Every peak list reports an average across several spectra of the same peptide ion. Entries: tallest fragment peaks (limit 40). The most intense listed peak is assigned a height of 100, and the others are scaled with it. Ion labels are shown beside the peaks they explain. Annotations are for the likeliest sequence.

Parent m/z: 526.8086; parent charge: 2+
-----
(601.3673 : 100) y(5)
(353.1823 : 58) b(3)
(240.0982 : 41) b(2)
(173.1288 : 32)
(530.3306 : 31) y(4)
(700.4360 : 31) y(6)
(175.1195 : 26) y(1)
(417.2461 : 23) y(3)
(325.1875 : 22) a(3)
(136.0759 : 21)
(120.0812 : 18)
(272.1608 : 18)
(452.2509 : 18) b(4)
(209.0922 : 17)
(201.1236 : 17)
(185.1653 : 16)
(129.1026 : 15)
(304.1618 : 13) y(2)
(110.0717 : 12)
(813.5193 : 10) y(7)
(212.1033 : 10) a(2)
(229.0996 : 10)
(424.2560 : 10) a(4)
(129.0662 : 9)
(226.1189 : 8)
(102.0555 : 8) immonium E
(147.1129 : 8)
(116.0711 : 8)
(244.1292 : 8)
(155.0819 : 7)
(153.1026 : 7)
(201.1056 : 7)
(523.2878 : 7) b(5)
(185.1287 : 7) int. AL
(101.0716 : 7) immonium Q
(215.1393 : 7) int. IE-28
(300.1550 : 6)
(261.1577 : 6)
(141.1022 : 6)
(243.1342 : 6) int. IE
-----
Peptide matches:
- Q[Gln->pyro-Glu]QLVALIER (high, 99%)
Formula: C47H81N13O14
Calculated monoisotopic mass: 1051.6026 Da
Backbone bonds with an ion: 7 of 8

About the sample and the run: Organism(s): Escherichia coli. Which fragmentation method? HCD.